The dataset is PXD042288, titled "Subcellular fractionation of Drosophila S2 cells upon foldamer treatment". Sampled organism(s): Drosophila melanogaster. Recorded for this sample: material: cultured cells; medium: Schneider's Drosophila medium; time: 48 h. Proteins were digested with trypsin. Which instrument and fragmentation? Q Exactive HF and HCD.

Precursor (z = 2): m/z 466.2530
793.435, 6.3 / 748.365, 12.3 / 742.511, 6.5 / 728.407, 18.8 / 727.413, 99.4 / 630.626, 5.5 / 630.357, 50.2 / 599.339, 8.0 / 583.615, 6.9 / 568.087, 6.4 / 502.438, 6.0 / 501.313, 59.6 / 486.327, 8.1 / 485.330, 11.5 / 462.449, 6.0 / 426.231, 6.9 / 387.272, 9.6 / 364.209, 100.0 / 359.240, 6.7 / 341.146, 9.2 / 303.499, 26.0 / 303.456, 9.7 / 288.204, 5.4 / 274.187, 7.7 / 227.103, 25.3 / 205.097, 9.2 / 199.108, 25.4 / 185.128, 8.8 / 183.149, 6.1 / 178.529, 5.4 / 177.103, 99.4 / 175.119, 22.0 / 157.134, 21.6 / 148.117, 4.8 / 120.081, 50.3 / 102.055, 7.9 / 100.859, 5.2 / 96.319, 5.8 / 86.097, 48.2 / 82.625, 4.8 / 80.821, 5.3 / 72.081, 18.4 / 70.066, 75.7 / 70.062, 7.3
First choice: GFPENIVR, 99%
PTMs: none | Elemental formula: C42H66N12O12 | Monoisotopic mass: 930.4923 Da | Intensity explained: 76% | Backbone bonds with an ion: 6 of 7 | Neutral mass: 930.491 Da | Order not shown by the fragments: G1-F2
Fragment assignments:
793.435, 6.3 "?" / 748.365, 12.3 "?" / 742.511, 6.5 "?" / 728.407, 18.8 "?" / 727.413, 99.4 "y6" / 630.626, 5.5 "?" / 630.357, 50.2 "y5" / 599.339, 8.0 "?" / 583.615, 6.9 "?" / 568.087, 6.4 "?" / 502.438, 6.0 "?" / 501.313, 59.6 "y4" / 486.327, 8.1 "?" / 485.330, 11.5 "?" / 462.449, 6.0 "?" / 426.231, 6.9 "?" / 387.272, 9.6 "y3" / 364.209, 100.0 "y6++" / 359.240, 6.7 "?" / 341.146, 9.2 "int(PEN)" / 303.499, 26.0 "?" / 303.456, 9.7 "?" / 288.204, 5.4 "?" / 274.187, 7.7 "y2" / 227.103, 25.3 "int(PE)" / 205.097, 9.2 "b2" / 199.108, 25.4 "int(PE-CO)" / 185.128, 8.8 "?" / 183.149, 6.1 "?" / 178.529, 5.4 "?" / 177.103, 99.4 "a2" / 175.119, 22.0 "y1" / 157.134, 21.6 "?" / 148.117, 4.8 "?" / 120.081, 50.3 "imm. F" / 102.055, 7.9 "imm. E" / 100.859, 5.2 "?" / 96.319, 5.8 "?" / 86.097, 48.2 "imm. L/I" / 82.625, 4.8 "?" / 80.821, 5.3 "?" / 72.081, 18.4 "imm. V" / 70.066, 75.7 "imm. P" / 70.062, 7.3 "?"